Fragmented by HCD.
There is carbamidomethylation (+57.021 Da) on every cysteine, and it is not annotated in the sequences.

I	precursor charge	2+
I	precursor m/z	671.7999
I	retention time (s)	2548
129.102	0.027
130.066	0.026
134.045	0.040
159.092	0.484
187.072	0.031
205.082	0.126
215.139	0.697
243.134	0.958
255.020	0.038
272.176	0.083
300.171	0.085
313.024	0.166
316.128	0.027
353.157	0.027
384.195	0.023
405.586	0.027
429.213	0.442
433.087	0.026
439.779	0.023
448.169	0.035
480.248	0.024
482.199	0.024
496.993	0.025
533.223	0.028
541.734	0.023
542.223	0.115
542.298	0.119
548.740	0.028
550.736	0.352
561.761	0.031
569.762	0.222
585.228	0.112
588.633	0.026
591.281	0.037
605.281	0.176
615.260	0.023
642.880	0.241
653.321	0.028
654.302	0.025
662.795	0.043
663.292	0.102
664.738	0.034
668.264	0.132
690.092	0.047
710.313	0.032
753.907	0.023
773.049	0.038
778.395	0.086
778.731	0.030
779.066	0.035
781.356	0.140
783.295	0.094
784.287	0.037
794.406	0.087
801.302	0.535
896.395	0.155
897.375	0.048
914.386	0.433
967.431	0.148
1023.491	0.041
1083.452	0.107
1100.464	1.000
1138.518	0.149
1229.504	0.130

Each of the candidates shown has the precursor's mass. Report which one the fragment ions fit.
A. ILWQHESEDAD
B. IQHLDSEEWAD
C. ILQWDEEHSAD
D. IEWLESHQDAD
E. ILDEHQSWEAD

Choose D, IEWLESHQDAD. b and y ions matched in the spectrum: 8 for A, 7 for B, 7 for C, 17 for D and 7 for E.

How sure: 99%
Marked peaks: 134.045 (y1) | 205.082 (y2) | 448.169 (y4) | 585.228 (y5) | 801.302 (y7) | 914.386 (y8) | 1100.464 (y9) | 550.736 (y9^2+) | 1229.504 (y10) | 615.260 (y10^2+) | 243.134 (b2) | 429.213 (b3) | 542.298 (b4) | 1023.491 (b8) | 1138.518 (b9) | 569.762 (b9^2+) | 605.281 (b10^2+) | 187.072 (y2-18) | 783.295 (y7-18) | 541.734 (y9-18^2+) | 542.223 (y9-17^2+) | 215.139 (a2) | 662.795 (p-18^2+) | 663.292 (p-17^2+) | 272.176 (int(WL-28)) | 300.171 (int(WL)) | 316.128 (int(EW)) | 353.157 (int(SHQ)) | 482.199 (int(ESHQ)) | 159.092 (immonium W)